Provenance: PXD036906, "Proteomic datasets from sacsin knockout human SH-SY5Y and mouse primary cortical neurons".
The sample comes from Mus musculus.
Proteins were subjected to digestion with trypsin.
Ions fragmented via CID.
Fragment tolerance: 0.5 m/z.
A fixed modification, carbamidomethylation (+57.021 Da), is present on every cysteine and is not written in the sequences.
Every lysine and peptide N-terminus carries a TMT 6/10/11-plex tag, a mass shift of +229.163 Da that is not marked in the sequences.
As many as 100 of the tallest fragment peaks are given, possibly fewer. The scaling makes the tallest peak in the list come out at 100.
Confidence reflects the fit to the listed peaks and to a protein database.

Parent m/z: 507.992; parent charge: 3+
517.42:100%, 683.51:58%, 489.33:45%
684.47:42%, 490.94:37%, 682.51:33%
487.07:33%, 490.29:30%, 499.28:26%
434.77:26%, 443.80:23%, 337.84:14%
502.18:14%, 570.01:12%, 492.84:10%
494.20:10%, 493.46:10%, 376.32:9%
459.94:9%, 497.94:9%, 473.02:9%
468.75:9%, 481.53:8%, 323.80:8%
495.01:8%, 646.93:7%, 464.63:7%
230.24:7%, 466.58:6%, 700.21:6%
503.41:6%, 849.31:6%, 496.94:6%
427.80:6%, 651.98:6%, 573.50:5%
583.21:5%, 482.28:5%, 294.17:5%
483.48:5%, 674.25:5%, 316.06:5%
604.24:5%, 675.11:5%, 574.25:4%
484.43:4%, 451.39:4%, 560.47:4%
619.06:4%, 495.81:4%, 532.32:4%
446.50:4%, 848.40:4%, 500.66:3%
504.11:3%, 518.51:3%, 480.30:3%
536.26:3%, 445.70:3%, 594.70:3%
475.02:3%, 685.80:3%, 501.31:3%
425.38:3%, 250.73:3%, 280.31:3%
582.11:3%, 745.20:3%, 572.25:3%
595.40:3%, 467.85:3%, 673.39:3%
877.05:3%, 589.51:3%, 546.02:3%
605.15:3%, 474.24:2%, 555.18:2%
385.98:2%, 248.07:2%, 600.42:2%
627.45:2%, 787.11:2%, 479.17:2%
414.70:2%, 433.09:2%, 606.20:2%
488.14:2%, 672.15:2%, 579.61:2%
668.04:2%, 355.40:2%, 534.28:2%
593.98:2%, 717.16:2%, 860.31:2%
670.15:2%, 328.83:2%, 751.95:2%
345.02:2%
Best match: KSPFDIK (0.98)
Formula: C63[13C]12H123N12[15N]3O17 | Share of listed intensity explained: 23% | Bond coverage: 5 of 6 | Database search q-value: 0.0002 | Protein match: RNA helicase aquarius (Aqr, Q8CFQ3) | Protein positions: 38-44
Identified fragments:
ion	m/z
b5²⁺	517.42
y2	489.33
b2²⁺	337.84
precursor-H2O³⁺	502.18
y1	376.32
b4²⁺	459.94
y6²⁺	468.75